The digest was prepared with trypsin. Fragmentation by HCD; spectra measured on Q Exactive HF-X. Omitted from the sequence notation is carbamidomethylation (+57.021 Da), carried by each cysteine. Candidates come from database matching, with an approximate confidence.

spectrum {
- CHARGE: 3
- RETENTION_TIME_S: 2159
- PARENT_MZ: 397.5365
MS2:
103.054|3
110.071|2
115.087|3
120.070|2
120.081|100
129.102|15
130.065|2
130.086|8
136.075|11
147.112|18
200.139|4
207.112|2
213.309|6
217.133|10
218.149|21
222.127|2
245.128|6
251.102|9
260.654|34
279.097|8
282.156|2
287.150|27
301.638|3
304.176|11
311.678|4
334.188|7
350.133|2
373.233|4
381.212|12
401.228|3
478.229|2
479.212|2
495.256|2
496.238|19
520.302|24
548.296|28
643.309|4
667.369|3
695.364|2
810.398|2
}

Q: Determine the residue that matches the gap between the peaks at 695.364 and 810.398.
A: Taking the difference yields 115.034, in agreement with asparagine (N) with deamidation, residue mass 115.027.

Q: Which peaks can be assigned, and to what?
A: y1 +K 147.112 | y2 +A 218.149 | y3 +Y 381.212 | y4 +N[Deamidated] 496.238 | y5 +F 643.309 | b2 +FR 304.176 | b3 +P 401.228 | b4 +F 548.296 | b5 +F 695.364 | b6 +N[Deamidated] 810.398 | y1-H2O 129.102 | y1-NH3 130.086 | y2-H2O 200.139 | y4-NH3 479.212 | b2-NH3 287.150 | b7-H2O^2+ 478.229 | a3 373.233 | a4 520.302 | a5 667.369 | int(PF-CO) 217.133 | int(PF) 245.128 | int(N[Deamidated]Y-CO) 251.102 | int(N[Deamidated]Y) 279.097 | int(N[Deamidated]YA) 350.133 | immonium F 120.081 | immonium Y 136.075

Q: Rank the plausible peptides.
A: FRPFFN[Deamidated]YAK [near certain]

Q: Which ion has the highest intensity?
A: The ion at m/z 120.081 is immonium F, corresponding to the immonium ion of phenylalanine.

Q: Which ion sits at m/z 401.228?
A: That peak, m/z 401.228, is b3: the first 3 residues (FRP), charge 1+.

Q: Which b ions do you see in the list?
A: b2, b3, b4, b5 and b6.

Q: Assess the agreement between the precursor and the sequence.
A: Computed m/z 397.5380, giving -3.7 ppm error.